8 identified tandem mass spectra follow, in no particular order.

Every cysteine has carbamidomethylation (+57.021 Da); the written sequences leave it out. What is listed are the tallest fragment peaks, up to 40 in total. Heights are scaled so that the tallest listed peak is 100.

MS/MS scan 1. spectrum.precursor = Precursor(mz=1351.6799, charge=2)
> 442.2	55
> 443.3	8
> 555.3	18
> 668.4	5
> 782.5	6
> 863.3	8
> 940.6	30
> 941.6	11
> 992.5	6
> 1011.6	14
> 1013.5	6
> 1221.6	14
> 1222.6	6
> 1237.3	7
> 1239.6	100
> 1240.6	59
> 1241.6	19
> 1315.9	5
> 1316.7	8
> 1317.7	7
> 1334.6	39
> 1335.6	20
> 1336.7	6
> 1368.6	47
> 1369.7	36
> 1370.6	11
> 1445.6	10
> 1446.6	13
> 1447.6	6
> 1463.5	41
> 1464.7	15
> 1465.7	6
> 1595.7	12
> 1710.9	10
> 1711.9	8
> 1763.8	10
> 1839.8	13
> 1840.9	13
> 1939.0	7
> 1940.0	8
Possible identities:
1) SEISALYVEDNIEPMAGTNIIPGLR - very strong, 99%
Peak assignments: 1239.6 [y12], 1240.6 [y12 isotope], 442.2 [y4], 1368.6 [y13], 1463.5 [b13], 1334.6 [b12], 1369.7 [y13 isotope], 940.6 [y9], 1335.6 [b12 isotope], 555.3 [y5], 1011.6 [y10], 1221.6 [b11], 1840.9 [y17 isotope], 1839.8 [y17], 1446.6 [b13-17], 1595.7 [y15], 941.6 [y9 isotope], 1445.6 [b13-18], 1710.9 [y16], 1711.9 [y16 isotope], 863.3 [b8], 443.3 [y4 isotope], 1940.0 [y18 isotope], 1939.0 [y18], 782.5 [y7], 992.5 [b9], 1447.6 [b13-17 isotope], 668.4 [y6]

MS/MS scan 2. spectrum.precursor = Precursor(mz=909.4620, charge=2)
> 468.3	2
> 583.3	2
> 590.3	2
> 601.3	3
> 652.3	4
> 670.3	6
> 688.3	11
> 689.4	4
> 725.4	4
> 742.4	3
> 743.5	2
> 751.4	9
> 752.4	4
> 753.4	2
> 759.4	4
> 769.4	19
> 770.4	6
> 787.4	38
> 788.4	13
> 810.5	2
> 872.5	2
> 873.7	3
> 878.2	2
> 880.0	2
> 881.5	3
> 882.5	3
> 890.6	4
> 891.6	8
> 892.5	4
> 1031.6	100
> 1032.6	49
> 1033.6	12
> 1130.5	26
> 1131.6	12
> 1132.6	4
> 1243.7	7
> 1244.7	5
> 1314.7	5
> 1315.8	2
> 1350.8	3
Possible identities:
1) GESTEALVPNMVATSLAK - strong, 90%
Peak assignments: 1031.6 [y10], 1032.6 [y10 isotope], 787.4 [b8], 1130.5 [y11], 769.4 [b8-18], 788.4 [b8 isotope], 1131.6 [y11 isotope], 688.3 [b7], 1243.7 [y12], 670.3 [b7-18], 770.4 [b8-18 isotope], 1244.7 [y12 isotope], 1314.7 [y13], 689.4 [y7], 759.4 [a8], 1315.8 [y13 isotope], 590.3 [y6]

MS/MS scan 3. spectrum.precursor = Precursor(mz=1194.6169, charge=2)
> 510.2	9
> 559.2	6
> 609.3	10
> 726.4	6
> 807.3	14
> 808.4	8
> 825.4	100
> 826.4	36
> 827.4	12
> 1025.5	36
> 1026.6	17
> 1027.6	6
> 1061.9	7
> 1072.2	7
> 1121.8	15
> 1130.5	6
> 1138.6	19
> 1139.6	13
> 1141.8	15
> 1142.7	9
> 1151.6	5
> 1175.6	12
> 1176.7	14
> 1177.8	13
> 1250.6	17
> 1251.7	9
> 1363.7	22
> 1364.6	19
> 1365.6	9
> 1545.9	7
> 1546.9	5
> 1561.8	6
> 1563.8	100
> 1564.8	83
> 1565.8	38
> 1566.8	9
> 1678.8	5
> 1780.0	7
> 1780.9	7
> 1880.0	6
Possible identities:
1) HESGVVTDPQTVLPTTTLHEVK - very strong, 99%
Peak assignments: 1563.8 [y14], 825.4 [b8], 1564.8 [y14 isotope], 1025.5 [y9], 826.4 [b8 isotope], 1363.7 [b13], 1364.6 [b13 isotope], 1138.6 [y10], 1026.6 [y9 isotope], 1250.6 [b12], 1121.8 [b21^2+], 807.3 [b8-18], 1139.6 [y10 isotope], 827.4 [y7], 609.3 [b6], 1251.7 [b12 isotope], 510.2 [b5], 1072.2 [b20^2+], 1780.9 [y16 isotope], 1780.0 [y16], 1545.9 [y14-18], 1061.9 [y20^2+], 1561.8 [b15], 726.4 [y6], 1678.8 [y15], 1151.6 [b11]

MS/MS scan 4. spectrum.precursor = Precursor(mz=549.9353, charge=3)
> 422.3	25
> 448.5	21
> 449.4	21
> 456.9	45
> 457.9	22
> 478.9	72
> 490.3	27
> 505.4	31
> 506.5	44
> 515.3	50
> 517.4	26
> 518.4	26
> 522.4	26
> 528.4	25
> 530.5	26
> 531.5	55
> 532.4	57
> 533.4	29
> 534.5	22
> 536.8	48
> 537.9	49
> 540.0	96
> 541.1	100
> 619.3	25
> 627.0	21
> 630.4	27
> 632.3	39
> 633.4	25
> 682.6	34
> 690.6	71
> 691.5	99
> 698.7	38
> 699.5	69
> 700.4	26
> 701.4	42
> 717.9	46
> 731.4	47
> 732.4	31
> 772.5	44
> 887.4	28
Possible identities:
1) VGACTLVAADAETVDR - strong, 90%
Peak assignments: 690.6 [y6], 515.3 [b11^2+], 772.5 [b8], 701.4 [b7], 490.3 [y4], 630.4 [b13^2+], 422.3 [b9^2+], 619.3 [y5]

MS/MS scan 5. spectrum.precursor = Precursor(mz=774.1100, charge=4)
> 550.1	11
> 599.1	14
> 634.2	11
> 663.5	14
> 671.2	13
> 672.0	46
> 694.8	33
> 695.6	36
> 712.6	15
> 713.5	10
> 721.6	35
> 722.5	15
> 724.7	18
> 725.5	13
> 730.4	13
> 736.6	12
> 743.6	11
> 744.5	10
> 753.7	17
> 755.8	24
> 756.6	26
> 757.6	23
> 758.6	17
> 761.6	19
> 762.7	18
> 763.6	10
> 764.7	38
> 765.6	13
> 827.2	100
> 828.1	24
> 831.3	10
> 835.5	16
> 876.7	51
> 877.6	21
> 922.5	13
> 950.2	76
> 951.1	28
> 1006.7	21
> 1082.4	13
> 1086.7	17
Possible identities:
1) AEQHAANLSCIM[+15.9949]VTYPSTHGVYEETIR - strong, 90%
Peak assignments: 827.2 [y14^2+], 950.2 [y16^2+], 876.7 [y15^2+], 672.0 [b12^2+], 721.6 [b13^2+], 694.8 [y12^2+], 1006.7 [y17^2+], 1086.7 [y18^2+], 835.5 [b8], 1082.4 [b10], 922.5 [b9]

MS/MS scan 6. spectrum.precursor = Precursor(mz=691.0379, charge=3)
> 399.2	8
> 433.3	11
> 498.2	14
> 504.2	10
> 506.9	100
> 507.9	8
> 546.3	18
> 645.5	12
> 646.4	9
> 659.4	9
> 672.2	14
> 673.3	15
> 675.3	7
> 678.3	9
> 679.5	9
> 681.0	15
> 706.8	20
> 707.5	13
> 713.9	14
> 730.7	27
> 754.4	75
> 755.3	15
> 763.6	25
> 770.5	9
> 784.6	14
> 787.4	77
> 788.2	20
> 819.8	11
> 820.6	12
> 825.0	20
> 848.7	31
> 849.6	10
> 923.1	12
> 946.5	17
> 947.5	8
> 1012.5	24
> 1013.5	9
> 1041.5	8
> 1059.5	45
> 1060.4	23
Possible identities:
1) ILSAFIGDEIPQQILEER - very strong, 99%
Peak assignments: 506.9 [y8^2+], 787.4 [y6], 754.4 [b14-18^2+], 1059.5 [b10], 763.6 [b14^2+], 1012.5 [y8], 1060.4 [b10 isotope], 706.8 [b13^2+], 788.2 [y6 isotope], 546.3 [y4], 946.5 [b9], 713.9 [y12^2+], 923.1 [y16^2+], 645.5 [b6], 433.3 [y3], 770.5 [y13^2+], 659.4 [y5], 1013.5 [y8 isotope], 947.5 [b9 isotope], 1041.5 [b10-18]

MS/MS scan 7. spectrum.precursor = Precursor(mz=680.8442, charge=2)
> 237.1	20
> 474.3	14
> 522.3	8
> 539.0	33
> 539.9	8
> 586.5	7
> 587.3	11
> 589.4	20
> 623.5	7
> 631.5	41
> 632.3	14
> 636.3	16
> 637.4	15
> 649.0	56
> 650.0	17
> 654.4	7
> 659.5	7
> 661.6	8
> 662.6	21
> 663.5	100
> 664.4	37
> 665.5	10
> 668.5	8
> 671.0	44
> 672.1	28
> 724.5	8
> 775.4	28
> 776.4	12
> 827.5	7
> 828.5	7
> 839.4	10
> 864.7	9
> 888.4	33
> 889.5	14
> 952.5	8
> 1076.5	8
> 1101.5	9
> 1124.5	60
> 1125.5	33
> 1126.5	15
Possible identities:
1) VHGDIDFVM[+15.9949]LAK - strong, 90%
Peak assignments: 1124.5 [y10], 631.5 [y11^2+], 1125.5 [y10 isotope], 237.1 [b2], 839.4 [y7], 522.3 [b5], 724.5 [y6], 952.5 [y8]

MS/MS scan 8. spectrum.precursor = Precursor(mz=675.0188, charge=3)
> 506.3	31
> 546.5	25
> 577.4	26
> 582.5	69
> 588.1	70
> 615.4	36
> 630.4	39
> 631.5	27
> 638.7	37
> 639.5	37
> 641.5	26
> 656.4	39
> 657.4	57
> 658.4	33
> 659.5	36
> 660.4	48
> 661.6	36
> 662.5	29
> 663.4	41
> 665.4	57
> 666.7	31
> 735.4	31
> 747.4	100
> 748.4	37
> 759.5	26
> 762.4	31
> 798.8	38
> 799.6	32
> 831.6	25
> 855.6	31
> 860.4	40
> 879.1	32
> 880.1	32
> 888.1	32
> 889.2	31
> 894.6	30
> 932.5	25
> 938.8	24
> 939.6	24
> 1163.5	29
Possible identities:
1) TFILCTIDQALSNNTIAK - strong, 90%
Peak assignments: 747.4 [y7], 588.1 [y11^2+], 582.5 [b10^2+], 660.4 [y6], 860.4 [y8], 638.7 [b11^2+], 748.4 [y7 isotope], 888.1 [y16^2+], 894.6 [b16-18^2+], 1163.5 [b10], 831.6 [y15^2+], 546.5 [y5], 938.8 [b17^2+]

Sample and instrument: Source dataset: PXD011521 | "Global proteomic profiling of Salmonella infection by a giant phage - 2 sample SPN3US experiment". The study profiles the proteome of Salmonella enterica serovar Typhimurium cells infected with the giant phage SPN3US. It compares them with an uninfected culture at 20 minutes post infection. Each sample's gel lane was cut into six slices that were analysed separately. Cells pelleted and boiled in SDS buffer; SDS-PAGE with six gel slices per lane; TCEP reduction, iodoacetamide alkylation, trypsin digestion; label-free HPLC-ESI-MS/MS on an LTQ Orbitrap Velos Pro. Digested with trypsin. The instrument was LTQ Orbitrap Velos. Fragment m/z values are accurate only to about 0.5.